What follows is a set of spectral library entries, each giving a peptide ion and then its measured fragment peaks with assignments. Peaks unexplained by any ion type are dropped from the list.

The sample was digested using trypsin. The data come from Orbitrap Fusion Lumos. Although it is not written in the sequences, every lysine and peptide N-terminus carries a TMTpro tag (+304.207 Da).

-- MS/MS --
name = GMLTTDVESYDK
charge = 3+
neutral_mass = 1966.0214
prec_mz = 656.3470
m/z I annotation
136.075 17 Y immonium
215.102 3 internal-DV
217.081 7 internal-TD
223.107 11 internal-SY-28
229.118 4 internal-VE
251.102 4 internal-SY
300.118 8 internal-TTD-18
305.213 8 tag ion
318.128 6 internal-TTD
362.235 6 b1
451.319 52 y1
493.275 39 b2
566.345 81 y2
578.363 5 a3
606.358 68 b3
689.395 11 b4-18
707.406 28 b4
729.408 30 y3
790.442 6 b5-18
808.454 9 b5
816.440 34 y4
905.472 4 b6-18
923.479 100 b6
927.472 8 y5-18
945.480 14 y5
1022.546 10 b7
1151.581 6 b8
1220.610 9 b9-18
How sure: very high